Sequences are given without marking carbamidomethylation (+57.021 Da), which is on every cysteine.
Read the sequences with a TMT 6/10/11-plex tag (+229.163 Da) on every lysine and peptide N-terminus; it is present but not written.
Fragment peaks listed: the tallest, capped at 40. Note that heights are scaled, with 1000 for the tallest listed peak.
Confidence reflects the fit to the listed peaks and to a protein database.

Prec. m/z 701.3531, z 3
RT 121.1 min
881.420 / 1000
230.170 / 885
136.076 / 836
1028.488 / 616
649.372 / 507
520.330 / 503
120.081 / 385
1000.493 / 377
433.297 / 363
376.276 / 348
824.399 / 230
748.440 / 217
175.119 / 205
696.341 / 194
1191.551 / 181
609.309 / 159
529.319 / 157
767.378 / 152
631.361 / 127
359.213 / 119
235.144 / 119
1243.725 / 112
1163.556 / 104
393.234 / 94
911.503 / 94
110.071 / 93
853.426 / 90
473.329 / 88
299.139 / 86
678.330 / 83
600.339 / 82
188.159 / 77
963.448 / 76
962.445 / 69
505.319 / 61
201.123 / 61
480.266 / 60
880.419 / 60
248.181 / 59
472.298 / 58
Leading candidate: YSESAGGFYYVESGK
Est. probability: 99%
Molecular formula: C91[13C]8H142N18[15N]2O30
Calculated monoisotopic mass: 2101.0410 Da
Mass error: -1.7 ppm
Share of listed intensity explained: 83%
Cleavages seen: 14 of 14
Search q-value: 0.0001
Residues the ladder does not order: none
Annotated peaks: 376.276 y(1) | 433.297 y(2) | 520.330 y(3) | 649.372 y(4) | 748.440 y(5) | 911.503 y(6) | 393.234 b(1) | 480.266 b(2) | 609.309 b(3) | 696.341 b(4) | 767.378 b(5) | 824.399 b(6) | 881.420 b(7) | 1028.488 b(8) | 1191.551 b(9) | 631.361 y(4)-H2O | 678.330 b(4)-H2O | 853.426 a(7) | 1000.493 a(8) | 1163.556 a(9) | 120.081 imm. F | 136.076 imm. Y | 230.170 whole tag

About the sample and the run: Species: Sus scrofa domesticus. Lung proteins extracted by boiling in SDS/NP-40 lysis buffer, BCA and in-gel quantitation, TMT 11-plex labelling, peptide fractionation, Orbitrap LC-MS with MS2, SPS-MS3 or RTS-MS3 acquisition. Sample conditions: material: lung tissue; tmt mix: control and hydrogen sulfide inhalation lung samples; fraction: fraction 4. Digest: trypsin. Instrument = Orbitrap Fusion Lumos; fragmentation = HCD.